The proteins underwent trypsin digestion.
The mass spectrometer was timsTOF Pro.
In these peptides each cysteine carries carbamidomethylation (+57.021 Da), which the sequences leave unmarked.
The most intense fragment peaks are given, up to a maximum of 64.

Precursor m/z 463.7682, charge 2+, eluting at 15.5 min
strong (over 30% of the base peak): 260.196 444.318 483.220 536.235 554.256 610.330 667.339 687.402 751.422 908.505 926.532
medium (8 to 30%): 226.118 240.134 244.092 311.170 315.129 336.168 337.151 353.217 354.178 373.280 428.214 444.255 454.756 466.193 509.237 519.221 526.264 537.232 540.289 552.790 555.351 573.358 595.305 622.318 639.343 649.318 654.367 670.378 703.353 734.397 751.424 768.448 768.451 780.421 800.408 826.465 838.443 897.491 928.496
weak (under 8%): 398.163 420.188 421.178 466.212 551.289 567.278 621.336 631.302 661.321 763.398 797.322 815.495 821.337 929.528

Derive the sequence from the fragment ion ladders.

Precursor m/z 463.7682, charge 2+, neutral mass 925.522 Da.

Start at 19.018 (water plus a proton) and follow the y series from the C-terminus:
y2 260.196: +241.178 = a gap that fits K + L/I (order open)
y3 373.280: +113.084 = L/I
y4 444.318: +71.038 = A
y5 573.358: +129.040 = E
y6 687.402: +114.044 = N
y7 815.495: +128.093 = K
Step from the final y ion to the whole peptide (MH+): 111.03 = a stretch of undetermined residues

The b series is read from the N-terminus and starts from a proton (1.007):
b? 240.134: +239.127 = a stretch of undetermined residues
b? 354.178: +114.044 = N
b? 483.220: +129.042 = E
b? 554.256: +71.036 = A
b? 667.339: +113.083 = L/I
b? 780.421: +113.082 = L/I
Subtracting water and the last b ion from MH+: 128.10 = K

Sequence with mass gaps: <gap 111.03>KNEALLK. Mass does not tell L from I, so L stands for either.

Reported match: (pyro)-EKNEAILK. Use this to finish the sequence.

Gap 111.03 -> (pyro)-E (111.032)
Calculated mass 925.523 Da; observed 925.522 Da.

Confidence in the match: highly likely, 90%
Peak assignments: 926.532 (parent), 687.402 (y6), 554.256 (b5), 667.339 (b6), 260.196 (y2), 483.220 (b4), 444.318 (y4), 573.358 (y5), 315.129 (internal-NEA), 639.343 (a6), 537.232 (b5-NH3), 354.178 (b3), 428.214 (internal-NEAI), 240.134 (b2), 526.264 (a5), 337.151 (b3-NH3), 466.193 (b4-NH3), 670.378 (y6-NH3), 373.280 (y3), 555.351 (y5-H2O), 336.168 (b3-H2O), 780.421 (b7), 815.495 (y7), 763.398 (b7-NH3)